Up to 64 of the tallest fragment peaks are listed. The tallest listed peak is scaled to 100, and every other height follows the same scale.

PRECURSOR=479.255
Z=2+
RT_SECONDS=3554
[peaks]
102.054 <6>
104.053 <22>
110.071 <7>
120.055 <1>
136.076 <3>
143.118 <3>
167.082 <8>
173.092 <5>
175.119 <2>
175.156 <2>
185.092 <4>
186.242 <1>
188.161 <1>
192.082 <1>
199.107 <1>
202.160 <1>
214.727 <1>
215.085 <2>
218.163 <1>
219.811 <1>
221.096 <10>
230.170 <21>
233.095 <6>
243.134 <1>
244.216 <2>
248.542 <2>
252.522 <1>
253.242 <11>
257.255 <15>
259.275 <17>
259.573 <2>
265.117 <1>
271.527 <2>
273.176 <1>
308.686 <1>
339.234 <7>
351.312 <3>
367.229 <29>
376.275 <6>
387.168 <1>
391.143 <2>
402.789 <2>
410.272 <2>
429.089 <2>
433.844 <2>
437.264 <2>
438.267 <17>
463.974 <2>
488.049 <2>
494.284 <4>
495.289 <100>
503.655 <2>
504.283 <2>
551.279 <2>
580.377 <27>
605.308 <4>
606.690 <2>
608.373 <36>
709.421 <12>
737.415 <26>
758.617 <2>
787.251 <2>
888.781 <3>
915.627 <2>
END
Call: (+229.16)-HAGIEMA
Conf.: leaning
Marked peaks: b3 = 495.289, b4 = 608.373, b1 = 367.229, a4 = 580.377, b5 = 737.415, Imm-M = 104.053, cleaved tag = 230.170, b2 = 438.267, a5 = 709.421, y2 = 221.096, Imm-H = 110.071, a1 = 339.234, Imm-E = 102.054, a2 = 410.272, IE internal = 243.134

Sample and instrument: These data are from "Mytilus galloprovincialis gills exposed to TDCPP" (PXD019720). The sample was obtained from Mytilus galloprovincialis. Sample details: run type: fraction series; material: gills; mixed conditions: control, solvent control (acetone) and TDCPP 10 µg/L at 7 and 28 days; extract: high pH reversed-phase peptide fraction; fraction: fraction 2. The peptides result from digestion with trypsin. The instrument was LTQ Orbitrap Elite.